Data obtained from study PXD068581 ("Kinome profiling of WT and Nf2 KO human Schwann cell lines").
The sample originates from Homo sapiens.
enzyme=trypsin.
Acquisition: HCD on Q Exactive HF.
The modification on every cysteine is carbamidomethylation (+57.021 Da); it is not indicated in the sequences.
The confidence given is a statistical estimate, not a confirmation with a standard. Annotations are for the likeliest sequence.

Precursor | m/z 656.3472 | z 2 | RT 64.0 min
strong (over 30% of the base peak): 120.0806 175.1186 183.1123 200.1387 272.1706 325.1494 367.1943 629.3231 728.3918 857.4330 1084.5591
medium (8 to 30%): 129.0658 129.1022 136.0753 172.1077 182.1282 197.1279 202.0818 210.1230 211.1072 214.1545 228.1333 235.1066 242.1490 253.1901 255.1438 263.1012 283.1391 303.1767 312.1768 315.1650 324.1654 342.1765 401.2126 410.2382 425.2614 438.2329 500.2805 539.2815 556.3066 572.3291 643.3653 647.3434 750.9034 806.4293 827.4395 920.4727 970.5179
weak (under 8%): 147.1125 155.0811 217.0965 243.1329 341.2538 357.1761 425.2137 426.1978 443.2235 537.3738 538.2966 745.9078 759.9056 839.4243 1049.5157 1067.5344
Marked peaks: 175.1186 -> y1, 272.1706 -> y2, 401.2126 -> y3, 500.2805 -> y4, 629.3231 -> y5, 315.1650 -> y5²⁺, 728.3918 -> y6, 857.4330 -> y7, 970.5179 -> y8, 1084.5591 -> y9, 228.1333 -> b2, 342.1765 -> b3, 255.1438 -> y2-NH3, 839.4243 -> y7-H2O, 1067.5344 -> y9-NH3, 210.1230 -> b2-H2O, 211.1072 -> b2-NH3, 324.1654 -> b3-H2O, 325.1494 -> b3-NH3, 438.2329 -> b4-NH3, 200.1387 -> a2, 647.3434 -> p-H2O²⁺, 243.1329 -> int LE, 357.1761 -> int NLE
Best candidate: QVNLEVEVEPR - secure
Calculated mass: 1310.6830 Da
Share of listed intensity explained: 50%
Bond coverage: 9 of 10
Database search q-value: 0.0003
Species: Homo sapiens
Specificity: one end was not made by the enzyme